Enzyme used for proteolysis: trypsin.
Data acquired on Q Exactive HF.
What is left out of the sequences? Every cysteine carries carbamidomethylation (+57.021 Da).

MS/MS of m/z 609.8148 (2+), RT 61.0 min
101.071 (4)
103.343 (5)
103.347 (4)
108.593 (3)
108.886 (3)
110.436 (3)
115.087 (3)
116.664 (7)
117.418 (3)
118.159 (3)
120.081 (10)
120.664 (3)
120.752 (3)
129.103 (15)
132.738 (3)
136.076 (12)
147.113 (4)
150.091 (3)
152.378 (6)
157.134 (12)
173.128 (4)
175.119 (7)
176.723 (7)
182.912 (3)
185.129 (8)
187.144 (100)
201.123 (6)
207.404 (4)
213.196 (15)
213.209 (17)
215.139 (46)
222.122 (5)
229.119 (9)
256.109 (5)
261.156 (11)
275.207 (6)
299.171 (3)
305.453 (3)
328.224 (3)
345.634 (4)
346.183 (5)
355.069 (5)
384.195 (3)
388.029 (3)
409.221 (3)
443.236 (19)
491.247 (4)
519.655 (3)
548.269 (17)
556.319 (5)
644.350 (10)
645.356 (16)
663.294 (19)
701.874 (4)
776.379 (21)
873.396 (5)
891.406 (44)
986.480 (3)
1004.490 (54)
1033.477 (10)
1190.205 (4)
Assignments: nothing assigned
Interpretation: none found
Observed mass: 1217.615 Da